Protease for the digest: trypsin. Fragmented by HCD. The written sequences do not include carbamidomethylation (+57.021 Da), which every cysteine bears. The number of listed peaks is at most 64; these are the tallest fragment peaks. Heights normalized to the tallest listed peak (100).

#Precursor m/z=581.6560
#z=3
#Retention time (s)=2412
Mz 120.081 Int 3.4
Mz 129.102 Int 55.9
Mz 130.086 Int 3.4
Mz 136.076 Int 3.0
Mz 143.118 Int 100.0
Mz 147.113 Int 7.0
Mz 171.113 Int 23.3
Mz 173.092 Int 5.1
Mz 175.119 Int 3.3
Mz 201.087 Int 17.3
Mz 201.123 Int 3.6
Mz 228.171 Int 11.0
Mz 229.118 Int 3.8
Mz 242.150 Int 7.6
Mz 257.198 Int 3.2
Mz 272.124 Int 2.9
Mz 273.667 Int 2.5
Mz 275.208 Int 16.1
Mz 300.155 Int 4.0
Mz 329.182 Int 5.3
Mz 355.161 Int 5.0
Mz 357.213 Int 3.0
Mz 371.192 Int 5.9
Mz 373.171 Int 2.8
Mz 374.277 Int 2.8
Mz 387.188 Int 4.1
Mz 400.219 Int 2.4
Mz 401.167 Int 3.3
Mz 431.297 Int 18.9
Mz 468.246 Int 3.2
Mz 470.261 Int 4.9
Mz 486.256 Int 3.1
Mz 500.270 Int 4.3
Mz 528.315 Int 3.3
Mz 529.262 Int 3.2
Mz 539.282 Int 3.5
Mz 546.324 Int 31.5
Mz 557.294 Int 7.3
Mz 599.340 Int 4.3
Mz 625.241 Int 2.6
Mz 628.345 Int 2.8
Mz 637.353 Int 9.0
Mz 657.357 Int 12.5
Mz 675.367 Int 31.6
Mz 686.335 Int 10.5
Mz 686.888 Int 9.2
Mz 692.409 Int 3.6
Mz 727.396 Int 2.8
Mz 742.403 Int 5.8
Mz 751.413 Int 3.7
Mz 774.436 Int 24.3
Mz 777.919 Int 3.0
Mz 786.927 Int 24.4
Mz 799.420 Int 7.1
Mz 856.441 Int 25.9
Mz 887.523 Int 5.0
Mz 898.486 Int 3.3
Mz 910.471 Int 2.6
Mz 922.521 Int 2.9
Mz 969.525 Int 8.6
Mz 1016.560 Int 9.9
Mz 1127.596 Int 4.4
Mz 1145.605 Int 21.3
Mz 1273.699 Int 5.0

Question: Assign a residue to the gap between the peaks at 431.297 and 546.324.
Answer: The gap comes to 115.027. The residue that fits is asparagine (N) with deamidation, residue mass 115.027.

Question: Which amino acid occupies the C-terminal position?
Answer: K, that is, lysine.

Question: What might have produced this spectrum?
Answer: {"GIAEVKEEIVEN(deam)GVKK": 0.99}

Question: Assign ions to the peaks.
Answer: 129.10: y1-H2O, 130.09: y1-NH3, 143.12: a2, 147.11: y1, 171.11: b2, 173.09: internal-AE-CO, 201.09: internal-AE, 201.12: internal-EV-CO, 228.17: internal-VK, 229.12: internal-EV, 242.15: b3, 257.20: y2-H2O, 272.12: internal-N(deam)GV, 273.67: y5++, 275.21: y2, 300.16: internal-AEV, 329.18: y6-H2O++, 357.21: internal-EVK, 371.19: b4, 374.28: y3, 387.19: internal-KEE, 400.22: internal-N(deam)GVK, 401.17: internal-VEN(deam)G, 431.30: y4, 470.26: b5, 486.26: internal-EVKE, 500.27: y9-NH3++, 546.32: y5, 628.35: y11-H2O++, 637.35: y11++, 657.36: y6-H2O, 675.37: y6, 686.89: y12++, 727.40: b7, 742.40: y13-H2O++, 751.41: y13++, 774.44: y7, 777.92: y14-H2O++, 786.93: y14++, 856.44: b8, 887.52: y8, 969.53: b9, 1016.56: y9, 1127.60: y10-H2O, 1145.61: y10, 1273.70: y11

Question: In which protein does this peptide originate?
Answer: P2X purinoceptor 7 (P2RX7, Q99572), residues 67 to 82.

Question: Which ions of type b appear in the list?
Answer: b2, b3, b4, b5, b7, b8 and b9.

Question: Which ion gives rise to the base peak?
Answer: m/z 143.118 represents a2, namely the first 2 residues (GI), charge 1+, minus CO.